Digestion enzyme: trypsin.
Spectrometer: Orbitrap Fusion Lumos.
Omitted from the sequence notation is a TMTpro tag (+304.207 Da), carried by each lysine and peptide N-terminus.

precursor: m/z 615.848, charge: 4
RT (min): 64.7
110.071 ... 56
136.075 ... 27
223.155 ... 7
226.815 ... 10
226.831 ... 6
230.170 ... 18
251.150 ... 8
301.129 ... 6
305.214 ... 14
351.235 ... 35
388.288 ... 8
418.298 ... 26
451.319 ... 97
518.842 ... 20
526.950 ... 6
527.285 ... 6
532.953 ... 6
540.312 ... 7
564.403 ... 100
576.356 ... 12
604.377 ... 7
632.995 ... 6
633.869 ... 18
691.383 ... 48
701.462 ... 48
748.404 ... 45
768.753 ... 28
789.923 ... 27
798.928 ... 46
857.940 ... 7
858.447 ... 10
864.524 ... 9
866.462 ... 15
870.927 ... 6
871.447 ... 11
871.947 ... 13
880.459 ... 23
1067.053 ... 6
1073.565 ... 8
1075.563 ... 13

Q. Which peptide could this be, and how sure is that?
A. LWKDDDNTYHLK
P(correct): 99%

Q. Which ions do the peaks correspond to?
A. y1 at 451.32; y2 at 564.40; y3 at 701.46; y3++ at 351.24; y4 at 864.52; y6++ at 540.31; b1 at 418.30; b2 at 604.38; b3++ at 518.84; b4++ at 576.36; b5++ at 633.87; b6++ at 691.38; b7++ at 748.40; b8++ at 798.93; b9++ at 880.46; b10+++ at 633.00; b8-H2O++ at 789.92; b9-H2O++ at 871.45; b9-NH3++ at 871.95; internal HL-CO at 223.16; internal HL at 251.15; internal YH at 301.13; immonium H at 110.07; immonium Y at 136.08; cleaved tag at 305.21

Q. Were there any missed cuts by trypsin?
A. No cut occurred after K3, so the count is 1.